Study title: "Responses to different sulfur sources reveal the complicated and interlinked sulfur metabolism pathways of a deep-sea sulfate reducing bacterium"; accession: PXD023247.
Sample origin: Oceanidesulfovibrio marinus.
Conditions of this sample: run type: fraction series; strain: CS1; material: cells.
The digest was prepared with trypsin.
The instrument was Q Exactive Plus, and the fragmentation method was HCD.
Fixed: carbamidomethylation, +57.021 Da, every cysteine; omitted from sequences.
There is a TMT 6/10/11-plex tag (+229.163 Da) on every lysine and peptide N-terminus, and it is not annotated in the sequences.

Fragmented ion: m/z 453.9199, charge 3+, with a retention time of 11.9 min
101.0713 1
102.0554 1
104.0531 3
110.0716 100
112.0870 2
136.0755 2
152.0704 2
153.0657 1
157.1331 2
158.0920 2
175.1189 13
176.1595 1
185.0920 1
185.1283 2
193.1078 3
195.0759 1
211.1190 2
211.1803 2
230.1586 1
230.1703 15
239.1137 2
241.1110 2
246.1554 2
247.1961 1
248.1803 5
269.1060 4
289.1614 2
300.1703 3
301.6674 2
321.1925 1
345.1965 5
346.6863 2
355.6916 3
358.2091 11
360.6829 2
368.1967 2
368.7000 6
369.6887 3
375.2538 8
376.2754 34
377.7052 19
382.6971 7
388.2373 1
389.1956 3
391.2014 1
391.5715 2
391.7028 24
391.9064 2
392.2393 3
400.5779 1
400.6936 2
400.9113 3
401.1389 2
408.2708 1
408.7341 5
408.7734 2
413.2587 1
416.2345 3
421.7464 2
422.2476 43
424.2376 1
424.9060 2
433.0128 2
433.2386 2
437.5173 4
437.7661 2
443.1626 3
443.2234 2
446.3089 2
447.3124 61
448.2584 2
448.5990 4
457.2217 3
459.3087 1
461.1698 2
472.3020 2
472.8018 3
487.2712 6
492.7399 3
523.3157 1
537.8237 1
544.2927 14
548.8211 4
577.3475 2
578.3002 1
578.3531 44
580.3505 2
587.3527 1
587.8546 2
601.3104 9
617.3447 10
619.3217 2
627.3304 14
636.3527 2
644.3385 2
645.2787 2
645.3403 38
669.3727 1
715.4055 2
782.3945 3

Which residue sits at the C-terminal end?
It is lysine (K).

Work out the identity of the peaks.
104.0531 (imm M), 110.0716 (imm H), 211.1190 (internal-TH-CO), 230.1703 (intact tag), 239.1137 (internal-TH), 241.1110 (internal-HM-CO), 269.1060 (internal-HM), 345.1965 (b1+), 358.2091 (y4++), 376.2754 (y1+), 382.6971 (b6-H2O++), 388.2373 (a2+), 391.7028 (b6++), 408.7341 (y5++), 416.2345 (b2+), 447.3124 (y2+), 457.2217 (b7++), 487.2712 (b3+), 492.7399 (b8++), 544.2927 (b4+), 578.3531 (y3+), 617.3447 (a5+), 627.3304 (b5-H2O+), 645.3403 (b5+), 715.4055 (y4+), 782.3945 (b6+)

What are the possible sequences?
DAAGTHMAK - 99%

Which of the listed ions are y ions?
y1, y2, y3, y4 and y5.

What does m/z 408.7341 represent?
mz=408.7341; ion=y5++; description=the last 5 residues (THMAK), charge 2+

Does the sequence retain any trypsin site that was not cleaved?
Zero missed sites.

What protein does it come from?
siroheme decarboxylase (DQK91_13935, A0A6P1ZFW8), residues 88 to 96.